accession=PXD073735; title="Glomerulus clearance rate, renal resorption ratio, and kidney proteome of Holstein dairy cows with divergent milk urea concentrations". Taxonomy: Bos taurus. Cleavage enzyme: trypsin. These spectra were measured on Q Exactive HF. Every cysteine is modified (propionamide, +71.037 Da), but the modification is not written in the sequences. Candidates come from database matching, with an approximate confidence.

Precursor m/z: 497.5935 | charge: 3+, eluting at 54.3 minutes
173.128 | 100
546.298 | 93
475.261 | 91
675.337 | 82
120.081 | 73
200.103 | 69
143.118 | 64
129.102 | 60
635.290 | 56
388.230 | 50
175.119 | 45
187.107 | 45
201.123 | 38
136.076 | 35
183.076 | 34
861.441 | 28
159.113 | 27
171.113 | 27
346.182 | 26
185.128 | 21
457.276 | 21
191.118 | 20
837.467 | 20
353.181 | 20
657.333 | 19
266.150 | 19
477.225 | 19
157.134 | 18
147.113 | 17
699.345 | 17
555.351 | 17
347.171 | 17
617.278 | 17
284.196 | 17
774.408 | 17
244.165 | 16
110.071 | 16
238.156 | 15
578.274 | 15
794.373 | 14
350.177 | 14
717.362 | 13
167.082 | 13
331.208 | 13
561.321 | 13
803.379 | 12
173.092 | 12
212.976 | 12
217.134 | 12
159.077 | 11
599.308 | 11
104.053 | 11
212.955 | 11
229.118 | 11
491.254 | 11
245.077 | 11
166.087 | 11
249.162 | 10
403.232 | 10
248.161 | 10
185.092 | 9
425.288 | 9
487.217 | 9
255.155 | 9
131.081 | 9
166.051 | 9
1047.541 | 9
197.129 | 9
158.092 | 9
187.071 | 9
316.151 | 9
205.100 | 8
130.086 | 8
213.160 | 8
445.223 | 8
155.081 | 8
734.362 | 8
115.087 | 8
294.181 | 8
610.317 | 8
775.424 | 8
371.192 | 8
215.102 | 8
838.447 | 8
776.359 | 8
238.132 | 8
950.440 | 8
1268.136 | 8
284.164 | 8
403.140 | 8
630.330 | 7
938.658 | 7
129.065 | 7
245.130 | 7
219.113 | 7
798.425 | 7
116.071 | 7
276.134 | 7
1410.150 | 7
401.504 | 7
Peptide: AQFPSVSVEASGGVR, probability 99%
Modifications: none | Formula: C64H103N19O22 | Calculated mass: 1489.7525 Da | Organism: Bos taurus
Ion assignments: 546.30 (y6), 475.26 (y5), 675.34 (y7), 120.08 (imm(F)), 200.10 (b2), 388.23 (y4), 175.12 (y1), 183.08 (b2-NH3), 861.44 (y9), 657.33 (y7-H2O), 699.35 (b7-H2O), 347.17 (b3), 774.41 (y8), 717.36 (b7), 331.21 (y3), 1047.54 (y11), 158.09 (y1-NH3), 316.15 (internal-SVE), 371.19 (internal-PSVS), 238.13 (y5 2+)